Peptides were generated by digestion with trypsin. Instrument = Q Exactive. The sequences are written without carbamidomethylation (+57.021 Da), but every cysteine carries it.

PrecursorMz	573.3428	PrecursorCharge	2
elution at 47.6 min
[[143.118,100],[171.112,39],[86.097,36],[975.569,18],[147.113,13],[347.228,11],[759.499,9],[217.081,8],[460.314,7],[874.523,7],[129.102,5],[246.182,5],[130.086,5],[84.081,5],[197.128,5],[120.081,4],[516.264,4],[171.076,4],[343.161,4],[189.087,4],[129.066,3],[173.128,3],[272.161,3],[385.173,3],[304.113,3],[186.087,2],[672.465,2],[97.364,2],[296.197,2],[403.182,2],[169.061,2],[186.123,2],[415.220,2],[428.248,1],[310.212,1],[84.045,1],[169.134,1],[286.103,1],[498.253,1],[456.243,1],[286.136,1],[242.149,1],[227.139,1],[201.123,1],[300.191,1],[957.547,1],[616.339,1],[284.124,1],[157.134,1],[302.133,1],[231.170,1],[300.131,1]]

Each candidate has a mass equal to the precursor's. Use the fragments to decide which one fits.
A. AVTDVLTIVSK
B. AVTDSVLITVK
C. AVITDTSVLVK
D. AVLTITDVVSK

Candidate B. The matched b and y ions number 6 for A, 10 for B, 4 for C and 3 for D.

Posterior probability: 99%
What each peak is: 84.081 = imm K-NH3, 86.097 = imm L/I, 129.102 = y1-H2O, 130.086 = y1-NH3, 143.118 = a2, 147.113 = y1, 171.112 = b2, 173.128 = internal-VT-CO, 189.087 = internal-TD-CO, 201.123 = internal-VT, 217.081 = internal-TD, 246.182 = y2, 272.161 = b3, 284.124 = internal-DSV-H2O, 286.103 = internal-TDS-H2O, 300.191 = internal-SVL, 302.133 = internal-DSV, 304.113 = internal-TDS, 347.228 = y3, 403.182 = internal-VTDS, 415.220 = internal-DSVL, 460.314 = y4, 672.465 = y6, 759.499 = y7, 874.523 = y8, 975.569 = y9